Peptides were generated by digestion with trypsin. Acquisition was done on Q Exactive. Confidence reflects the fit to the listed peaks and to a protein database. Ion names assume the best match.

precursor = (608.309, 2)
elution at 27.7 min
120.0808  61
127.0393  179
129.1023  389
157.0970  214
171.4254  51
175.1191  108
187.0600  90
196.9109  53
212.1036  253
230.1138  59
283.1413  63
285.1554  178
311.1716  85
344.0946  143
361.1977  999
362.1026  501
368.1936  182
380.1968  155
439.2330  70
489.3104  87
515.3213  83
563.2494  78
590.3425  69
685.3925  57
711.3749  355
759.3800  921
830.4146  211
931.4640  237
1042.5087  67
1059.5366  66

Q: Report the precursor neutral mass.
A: Subtract 1.00728 from the m/z and multiply the result by 2: 1214.603 Da.

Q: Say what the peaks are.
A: y1+ +R (175.1191), y2+ +W (361.1977), y6+ (759.3800), y6++ (380.1968), y7+ +A (830.4146), y8+ +T (931.4640), b2+ +GV (157.0970), b3+ +Q (285.1554), b4-H2O+ (368.1936), b5-H2O+ (439.2330), a2+ (129.1023), internal QT-H2O (212.1036), internal QT (230.1138)

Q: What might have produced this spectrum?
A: GVQTAPVSDWR
How sure: almost certain
Runners-up: none

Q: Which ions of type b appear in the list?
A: b2 and b3.